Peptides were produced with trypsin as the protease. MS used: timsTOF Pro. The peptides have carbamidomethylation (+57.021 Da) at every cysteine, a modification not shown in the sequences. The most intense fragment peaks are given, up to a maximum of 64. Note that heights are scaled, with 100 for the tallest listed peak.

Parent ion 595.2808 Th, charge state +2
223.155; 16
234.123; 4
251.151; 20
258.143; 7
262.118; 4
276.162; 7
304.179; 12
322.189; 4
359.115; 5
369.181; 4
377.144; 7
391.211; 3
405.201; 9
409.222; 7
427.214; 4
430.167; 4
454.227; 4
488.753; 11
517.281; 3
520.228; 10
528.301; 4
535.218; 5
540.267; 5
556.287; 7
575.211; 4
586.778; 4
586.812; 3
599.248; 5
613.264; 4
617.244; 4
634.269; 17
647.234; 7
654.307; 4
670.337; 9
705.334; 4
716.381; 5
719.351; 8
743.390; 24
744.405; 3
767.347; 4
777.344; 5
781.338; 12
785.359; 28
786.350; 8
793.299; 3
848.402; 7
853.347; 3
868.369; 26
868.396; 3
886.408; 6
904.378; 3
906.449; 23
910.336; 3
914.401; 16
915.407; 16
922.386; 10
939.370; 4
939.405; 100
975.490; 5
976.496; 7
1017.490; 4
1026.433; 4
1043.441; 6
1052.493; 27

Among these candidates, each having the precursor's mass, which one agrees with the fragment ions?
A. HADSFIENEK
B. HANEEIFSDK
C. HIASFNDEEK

Chosen: C (HIASFNDEEK).

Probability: 0.99
Matched peaks: a2 (223.155); int(FN-CO) (234.123); b2 (251.151); y2-H2O (258.143); int(FN) (262.118); b3-H2O (304.179); b3 (322.189); int(FND) (377.144); b4-H2O (391.211); y3 (405.201); b4 (409.222); y4 (520.228); b5 (556.287); y5-NH3 (617.244); y5 (634.269); b6 (670.337); b7-H2O (767.347); y6 (781.338); b7 (785.359); y7 (868.369); a8 (886.408); b8 (914.401); b8+i (915.407); y8-NH3 (922.386); y8 (939.405); b9-NH3 (1026.433); b9 (1043.441); y9 (1052.493)